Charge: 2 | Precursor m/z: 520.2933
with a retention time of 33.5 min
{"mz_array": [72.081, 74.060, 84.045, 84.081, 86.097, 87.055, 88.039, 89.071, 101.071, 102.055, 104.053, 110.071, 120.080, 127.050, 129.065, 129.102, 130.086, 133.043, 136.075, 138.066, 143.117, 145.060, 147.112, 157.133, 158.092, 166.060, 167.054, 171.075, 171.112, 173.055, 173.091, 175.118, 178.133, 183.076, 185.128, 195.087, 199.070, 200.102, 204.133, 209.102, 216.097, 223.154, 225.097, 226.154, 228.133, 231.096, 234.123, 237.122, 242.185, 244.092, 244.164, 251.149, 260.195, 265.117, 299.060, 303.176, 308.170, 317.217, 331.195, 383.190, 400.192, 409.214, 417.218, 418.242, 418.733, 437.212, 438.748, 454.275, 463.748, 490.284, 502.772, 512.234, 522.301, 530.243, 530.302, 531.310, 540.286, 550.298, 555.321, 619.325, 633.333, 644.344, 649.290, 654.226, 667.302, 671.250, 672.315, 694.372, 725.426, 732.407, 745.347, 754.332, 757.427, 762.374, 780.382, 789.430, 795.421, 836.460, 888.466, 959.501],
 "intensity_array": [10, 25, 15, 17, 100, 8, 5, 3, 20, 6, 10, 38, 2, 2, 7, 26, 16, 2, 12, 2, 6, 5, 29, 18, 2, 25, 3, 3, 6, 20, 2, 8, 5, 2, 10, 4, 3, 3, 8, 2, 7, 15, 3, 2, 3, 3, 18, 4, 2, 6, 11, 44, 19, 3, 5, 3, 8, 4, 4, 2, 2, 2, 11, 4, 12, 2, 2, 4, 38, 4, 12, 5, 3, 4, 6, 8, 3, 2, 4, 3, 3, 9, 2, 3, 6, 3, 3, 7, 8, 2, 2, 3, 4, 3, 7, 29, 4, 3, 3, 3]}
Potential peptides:
1. LHGLETEIK [0.99]
Modified residues: none; Mass error: +1.0 ppm; Matched intensity: 53%; Bond coverage: 7 of 8; Protein: Periplakin (PPL, A0A671V0I1); Organism: Sparus aurata
Explained peaks: 74.060 is imm T, 84.045 is imm E-H2O, 84.081 is imm K-NH3, 86.097 is imm L/I, 102.055 is imm E, 110.071 is imm H, 129.102 is y1-H2O, 130.086 is y1-NH3, 143.117 is int GL-CO, 147.112 is y1, 171.112 is int GL, 195.087 is int HG, 223.154 is a2, 231.096 is int ET, 242.185 is y2-H2O, 251.149 is b2, 260.195 is y2, 308.170 is b3, 437.212 is int HGLE, 463.748 is y8++, 490.284 is y4, 522.301 is a5, 550.298 is b5, 619.325 is y5, 633.333 is b6-H2O, 732.407 is y6, 762.374 is b7-H2O, 780.382 is b7, 789.430 is y7
Further peaks fit a co-eluting peptide: TNC(cam)SHAMLNINQR/3 at m/z 520.24, with 175.118 is y1, 216.097 is b2, 303.176 is y2, 417.218 is y3, 530.302 is y4, 644.344 is y5, 671.250 is b6, 757.427 is y6, 888.466 is y7, 959.501 is y8

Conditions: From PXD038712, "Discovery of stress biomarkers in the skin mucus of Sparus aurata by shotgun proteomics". The sample was prepared from Sparus aurata. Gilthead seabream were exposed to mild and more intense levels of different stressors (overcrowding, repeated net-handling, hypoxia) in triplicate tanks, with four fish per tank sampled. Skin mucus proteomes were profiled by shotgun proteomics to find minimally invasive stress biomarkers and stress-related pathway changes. Sample details: material: skin mucus; treatment: hypoxia. Cleaved with trypsin. MS used: Q Exactive.